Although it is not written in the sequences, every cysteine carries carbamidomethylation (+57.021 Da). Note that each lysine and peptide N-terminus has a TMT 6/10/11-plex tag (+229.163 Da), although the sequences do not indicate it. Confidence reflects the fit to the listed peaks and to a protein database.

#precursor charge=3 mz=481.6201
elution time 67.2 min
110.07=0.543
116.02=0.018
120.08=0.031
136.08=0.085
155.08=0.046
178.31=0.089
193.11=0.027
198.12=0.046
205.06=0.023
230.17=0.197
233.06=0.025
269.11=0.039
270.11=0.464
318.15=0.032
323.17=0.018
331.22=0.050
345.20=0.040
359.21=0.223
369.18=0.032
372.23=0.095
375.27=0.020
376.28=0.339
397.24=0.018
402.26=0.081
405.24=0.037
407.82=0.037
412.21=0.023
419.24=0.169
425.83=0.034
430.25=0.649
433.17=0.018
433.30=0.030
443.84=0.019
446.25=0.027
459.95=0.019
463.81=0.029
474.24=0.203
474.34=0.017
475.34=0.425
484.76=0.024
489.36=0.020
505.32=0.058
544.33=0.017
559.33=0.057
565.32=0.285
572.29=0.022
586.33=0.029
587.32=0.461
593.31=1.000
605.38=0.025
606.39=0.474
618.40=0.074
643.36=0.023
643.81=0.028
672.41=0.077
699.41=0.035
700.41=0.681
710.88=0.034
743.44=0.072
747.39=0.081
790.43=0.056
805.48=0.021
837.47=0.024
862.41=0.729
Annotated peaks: 376.28 (y1), 475.34 (y2), 606.39 (y3), 743.44 (y4), 372.23 (y4++), 345.20 (b1), 474.24 (b2), 587.32 (b3), 700.41 (b4), 837.47 (b5), 419.24 (b5++), 484.76 (b6++), 446.25 (a2), 559.33 (a3), 672.41 (a4), 269.11 (int(HM)), 110.07 (H immonium), 230.17 (cleaved tag)
Best match: DELLHMVK [very high]
Monoisotopic mass: 1441.8369 Da
Mass error: +1.1 ppm
Measured neutral mass: 1441.838 Da

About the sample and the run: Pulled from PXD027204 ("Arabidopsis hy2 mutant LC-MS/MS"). The sample under study is from Arabidopsis thaliana. The sample: strain: Col-4; material: seedlings; genotype: wild type; medium: half-strength Murashige and Skoog, 1% sucrose, agar; fraction: 5. Peptides were produced with trypsin as the protease. Peptides were fragmented with HCD and the spectra were recorded on Orbitrap Fusion Lumos.